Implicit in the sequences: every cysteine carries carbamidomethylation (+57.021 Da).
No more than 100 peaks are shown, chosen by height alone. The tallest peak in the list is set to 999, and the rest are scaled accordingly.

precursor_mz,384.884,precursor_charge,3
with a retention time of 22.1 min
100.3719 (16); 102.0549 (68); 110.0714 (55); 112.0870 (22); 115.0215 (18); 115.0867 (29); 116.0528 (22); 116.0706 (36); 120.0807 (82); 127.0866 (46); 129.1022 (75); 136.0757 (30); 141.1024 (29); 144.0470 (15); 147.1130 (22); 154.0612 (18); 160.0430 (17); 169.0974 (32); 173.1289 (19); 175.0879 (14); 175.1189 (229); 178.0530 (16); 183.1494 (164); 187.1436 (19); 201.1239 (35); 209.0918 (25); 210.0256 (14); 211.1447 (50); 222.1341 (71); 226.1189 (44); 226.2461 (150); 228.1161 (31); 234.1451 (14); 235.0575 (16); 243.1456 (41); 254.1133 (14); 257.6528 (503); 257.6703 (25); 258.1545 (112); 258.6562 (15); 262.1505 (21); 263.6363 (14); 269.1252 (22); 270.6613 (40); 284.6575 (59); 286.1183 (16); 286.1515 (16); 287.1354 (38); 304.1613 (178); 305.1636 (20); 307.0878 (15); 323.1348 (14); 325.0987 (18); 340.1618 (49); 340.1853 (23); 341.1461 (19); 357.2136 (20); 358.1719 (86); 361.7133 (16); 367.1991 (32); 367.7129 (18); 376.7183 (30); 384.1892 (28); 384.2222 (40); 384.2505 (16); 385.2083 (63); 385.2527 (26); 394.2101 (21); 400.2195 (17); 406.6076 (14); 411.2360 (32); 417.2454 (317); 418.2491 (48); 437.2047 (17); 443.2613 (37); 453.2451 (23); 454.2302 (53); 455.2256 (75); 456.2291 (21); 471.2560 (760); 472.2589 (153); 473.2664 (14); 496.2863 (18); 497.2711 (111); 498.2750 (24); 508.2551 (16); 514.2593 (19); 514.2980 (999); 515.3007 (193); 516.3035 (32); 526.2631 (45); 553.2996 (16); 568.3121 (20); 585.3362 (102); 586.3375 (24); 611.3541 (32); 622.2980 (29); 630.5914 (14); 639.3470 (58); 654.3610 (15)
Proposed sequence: NKDLPAPIER
Match probability: 0.99
Modifications: none; Elemental formula: C50H85N15O16; Explained intensity: 74%; Cleavages seen: 8 of 9
Labelled peaks: 514.2980 = y4+, 471.2560 = b4+, 257.6528 = y4++, 417.2454 = y3+, 175.1189 = y1+, 515.3007 = y4+ isotope, 304.1613 = y2+, 183.1494 = int LP-CO, 472.2589 = b4+ isotope, 258.1545 = y4++ isotope, 497.2711 = y4-NH3+, 585.3362 = y5+, 358.1719 = b3+, 102.0549 = immonium E, 284.6575 = b5++, 639.3470 = b6+, 454.2302 = b4-NH3+, 211.1447 = int LP, 340.1618 = b3-H2O+, 418.2491 = y3+ isotope, 226.1189 = b2-NH3+, 243.1456 = b2+, 287.1354 = y2-NH3+, 443.2613 = a4+, 169.0974 = int PA, 516.3035 = y4+ 2nd isotope, 611.3541 = a6+, 141.1024 = int PA-CO, 586.3375 = y5+ isotope, 498.2750 = y4-NH3+ isotope, 340.1853 = int PIE, 453.2451 = b4-H2O+, 112.0870 = immonium R-NH3, 305.1636 = y2+ isotope, 357.2136 = int KDL, 568.3121 = b5+, 341.1461 = b3-NH3+, 496.2863 = y4-H2O+, 400.2195 = y3-NH3+, 286.1515 = y2-H2O+, 258.6562 = y4++ 2nd isotope, 473.2664 = b4+ 2nd isotope

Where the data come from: In terms of species, the sample is from Homo sapiens. Peptides were produced with trypsin as the protease. Fragmentation: HCD; instrument: Orbitrap Exploris 480.